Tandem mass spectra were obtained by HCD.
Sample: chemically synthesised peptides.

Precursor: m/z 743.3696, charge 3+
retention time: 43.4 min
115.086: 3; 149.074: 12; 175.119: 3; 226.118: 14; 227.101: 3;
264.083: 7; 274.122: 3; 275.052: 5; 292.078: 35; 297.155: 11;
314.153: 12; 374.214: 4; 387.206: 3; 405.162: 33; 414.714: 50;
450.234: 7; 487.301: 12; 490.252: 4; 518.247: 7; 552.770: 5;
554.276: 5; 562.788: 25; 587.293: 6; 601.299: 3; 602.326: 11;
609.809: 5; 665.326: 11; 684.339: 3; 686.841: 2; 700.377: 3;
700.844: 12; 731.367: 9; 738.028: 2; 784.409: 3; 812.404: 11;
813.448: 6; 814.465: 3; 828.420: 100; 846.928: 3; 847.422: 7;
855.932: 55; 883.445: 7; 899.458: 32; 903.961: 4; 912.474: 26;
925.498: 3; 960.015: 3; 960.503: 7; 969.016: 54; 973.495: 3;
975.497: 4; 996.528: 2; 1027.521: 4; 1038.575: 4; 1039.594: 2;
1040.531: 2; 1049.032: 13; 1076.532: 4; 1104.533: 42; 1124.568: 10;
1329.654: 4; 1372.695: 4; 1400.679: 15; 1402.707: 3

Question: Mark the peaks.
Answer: y1 +R at 175.119; y3 +AQ at 374.214; y4 +L at 487.301; y5 +D at 602.326; y6 +E at 731.367; y8 +AP at 899.458; y8 2+ at 450.234; y9 +Q at 1027.521; y10 +P at 1124.568; y10 2+ at 562.788; y15 2+ at 855.932; y16 2+ +L at 912.474; y17 2+ +L at 969.016; y18 2+ +C[+57.0215] at 1049.032; b2 +MC[+57.0215] at 292.078; b3 +L at 405.162; b4 +L at 518.247; b7 +PRG at 828.420; b7 2+ at 414.714; b8 +F at 975.497; b9 +E at 1104.533; b9 2+ at 552.770; b10 2+ +P at 601.299; b11 +Q at 1329.654; b11 2+ at 665.326; b12 +A at 1400.679; b12 2+ at 700.844; y10-NH3 2+ at 554.276; y15-H2O 2+ at 846.928; y15-NH3 2+ at 847.422; y16-NH3 2+ at 903.961; y17-H2O 2+ at 960.015; y17-NH3 2+ at 960.503; a2 at 264.083; a4 at 490.252; a9 at 1076.532; a12 at 1372.695; int. PQ at 226.118; int. EP at 227.101; int. C[+57.0215]L at 274.122; int. PQA at 297.155; int. C[+57.0215]LL at 387.206; int. PRGFE at 587.293

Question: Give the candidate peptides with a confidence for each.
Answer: MC[+57.0215]LLPRGFEPQAPEDLAQR
Posterior probability: 99%

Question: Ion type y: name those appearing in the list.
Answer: y1, y3, y4, y5, y6, y8, y9, y10, y15, y16, y17 and y18.

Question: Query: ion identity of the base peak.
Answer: m/z 828.420 is due to b7, that is, the first 7 residues (MCLLPRG), charge 1+.

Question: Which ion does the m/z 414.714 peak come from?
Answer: The peak at m/z 414.714 belongs to b7 2+, i.e. the first 7 residues (MCLLPRG), charge 2+.